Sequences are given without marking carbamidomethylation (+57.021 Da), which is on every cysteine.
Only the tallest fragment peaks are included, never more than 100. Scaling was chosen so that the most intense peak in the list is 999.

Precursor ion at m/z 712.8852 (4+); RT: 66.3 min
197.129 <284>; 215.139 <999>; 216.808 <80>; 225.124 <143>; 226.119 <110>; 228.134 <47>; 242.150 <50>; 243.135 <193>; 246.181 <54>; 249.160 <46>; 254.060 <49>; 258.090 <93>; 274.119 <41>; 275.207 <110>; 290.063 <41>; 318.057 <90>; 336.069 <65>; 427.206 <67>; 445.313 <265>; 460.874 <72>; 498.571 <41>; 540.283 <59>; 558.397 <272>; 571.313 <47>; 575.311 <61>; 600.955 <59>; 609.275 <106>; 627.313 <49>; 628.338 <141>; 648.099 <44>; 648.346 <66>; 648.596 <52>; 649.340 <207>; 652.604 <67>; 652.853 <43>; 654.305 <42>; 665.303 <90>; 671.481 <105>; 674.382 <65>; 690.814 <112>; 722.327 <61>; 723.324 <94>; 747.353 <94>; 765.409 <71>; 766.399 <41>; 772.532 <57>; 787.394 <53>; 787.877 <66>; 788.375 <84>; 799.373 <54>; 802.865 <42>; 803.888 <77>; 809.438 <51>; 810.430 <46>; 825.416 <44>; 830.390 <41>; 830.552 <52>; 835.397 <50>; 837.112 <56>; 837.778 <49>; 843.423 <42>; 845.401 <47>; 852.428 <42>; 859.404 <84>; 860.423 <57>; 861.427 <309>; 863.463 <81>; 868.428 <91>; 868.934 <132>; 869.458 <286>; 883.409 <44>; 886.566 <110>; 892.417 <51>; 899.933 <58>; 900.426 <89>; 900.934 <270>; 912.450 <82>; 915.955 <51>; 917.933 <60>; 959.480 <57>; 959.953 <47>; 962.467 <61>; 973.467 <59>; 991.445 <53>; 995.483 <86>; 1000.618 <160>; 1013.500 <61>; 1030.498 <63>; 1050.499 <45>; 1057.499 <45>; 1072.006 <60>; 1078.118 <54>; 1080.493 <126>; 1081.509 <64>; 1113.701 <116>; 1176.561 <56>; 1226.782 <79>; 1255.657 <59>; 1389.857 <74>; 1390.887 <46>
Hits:
#1 ELPCGHTQTVQAHYILNGGTLLGLKK (99%)
PTMs: only the fixed ones; Formula: C126H206N36O37S; Calculated mass: 2847.5065 Da; Precursor error: +1.8 ppm; Cleavages seen: 13 of 25; Protein: Alpha-2-macroglobulin (A2M, P01023); Cleavage: one end was not made by the enzyme; Order not fixed by the main ion series: E1-L2, C4-H6, T7-H13, G23-L24
Identified fragments: 275.207 is y2+, 445.313 is y4+, 558.397 is y5+, 671.481 is y6+, 772.532 is y7+, 886.566 is y9+, 1000.618 is y10+, 1113.701 is y11+, 1226.782 is y12+, 1389.857 is y13+, 1078.118 is y20++, 837.112 is y23+++, 869.458 is y24+++, 243.135 is b2+, 868.428 is b15++, 225.124 is b2-H2O+, 802.865 is b14-H2O++, 859.404 is b15-H2O++, 915.955 is b16-H2O++, 973.467 is b17-NH3++, 1030.498 is b19-NH3++, 215.139 is a2+, 868.934 is b15++ 13C

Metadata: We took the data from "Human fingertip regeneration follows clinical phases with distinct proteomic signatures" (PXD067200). The sample was prepared from Homo sapiens. Sample conditions: material: wound fluid; clinical group: fingertip amputation wound; treatment: silicone finger cap. Digestion was done with trypsin. MS instrument: Q Exactive HF.